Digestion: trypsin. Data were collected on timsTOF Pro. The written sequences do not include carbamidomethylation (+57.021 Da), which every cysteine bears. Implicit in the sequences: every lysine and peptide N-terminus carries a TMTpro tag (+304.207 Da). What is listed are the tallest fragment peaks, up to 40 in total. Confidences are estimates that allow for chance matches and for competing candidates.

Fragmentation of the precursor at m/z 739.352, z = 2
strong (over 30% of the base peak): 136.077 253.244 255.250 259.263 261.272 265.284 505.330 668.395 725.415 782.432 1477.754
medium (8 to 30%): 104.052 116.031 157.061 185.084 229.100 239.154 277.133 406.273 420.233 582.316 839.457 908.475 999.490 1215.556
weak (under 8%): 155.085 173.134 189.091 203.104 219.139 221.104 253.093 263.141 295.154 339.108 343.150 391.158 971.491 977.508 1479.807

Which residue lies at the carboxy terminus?
Leucine or isoleucine, L/I.

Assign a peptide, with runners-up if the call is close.
TVYGGGCSEML (0.99)

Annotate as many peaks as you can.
{"263.141": "y2", "505.330": "b2", "668.395": "b3", "725.415": "b4", "782.432": "b5", "839.457": "b6", "999.490": "b7", "1215.556": "b9", "971.491": "a7", "104.052": "immonium M", "136.077": "immonium Y"}